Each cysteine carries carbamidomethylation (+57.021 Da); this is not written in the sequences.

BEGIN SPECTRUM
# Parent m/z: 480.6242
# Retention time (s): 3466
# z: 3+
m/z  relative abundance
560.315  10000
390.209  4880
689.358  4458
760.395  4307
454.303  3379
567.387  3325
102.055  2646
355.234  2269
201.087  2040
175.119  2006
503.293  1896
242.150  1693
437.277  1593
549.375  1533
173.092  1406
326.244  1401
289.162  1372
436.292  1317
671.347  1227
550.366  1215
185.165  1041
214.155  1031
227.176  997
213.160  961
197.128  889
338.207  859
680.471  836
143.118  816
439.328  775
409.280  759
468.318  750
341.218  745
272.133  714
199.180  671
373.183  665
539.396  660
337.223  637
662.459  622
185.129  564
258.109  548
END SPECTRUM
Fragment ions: 175.119 = y1 +R | 289.162 = y2 +N | 390.209 = y3 +T | 503.293 = y4 +L | 560.315 = y5 +G | 689.358 = y6 +E | 760.395 = y7 +A | 242.150 = b2 +QI | 355.234 = b3 +L | 454.303 = b4 +V | 567.387 = b5 +L | 680.471 = b6 +I | 272.133 = y2-NH3 | 373.183 = y3-NH3 | 671.347 = y6-H2O | 337.223 = b3-H2O | 338.207 = b3-NH3 | 436.292 = b4-H2O | 437.277 = b4-NH3 | 549.375 = b5-H2O | 550.366 = b5-NH3 | 662.459 = b6-H2O | 214.155 = a2 | 173.092 = internal AE-CO | 185.129 = internal IA | 185.165 = internal LV-CO | 199.180 = internal IL-CO | 201.087 = internal AE | 213.160 = internal LV | 227.176 = internal IL | 258.109 = internal AEG | 326.244 = internal ILV | 439.328 = internal ILVL | 102.055 = immonium E
Proposed peptides:
- QILVLIAEGLTNR 99%
PTMs: none; Calculated mass: 1438.8508 Da; Backbone bonds with an ion: 11 of 12; Source protein: Two-component system response regulator (FRAAL3783, Q0RJ86); Residues: 158-170; Protein's organism: Frankia alni; Precursor neutral mass: 1438.851 Da; Order not shown by the fragments: Q1-I2

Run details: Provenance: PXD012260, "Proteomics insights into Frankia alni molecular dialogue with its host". The sample was sourced from Frankia alni ACN14a. The sample: strain: ACN14a. Proteins were subjected to digestion with trypsin. Recorded on Q Exactive.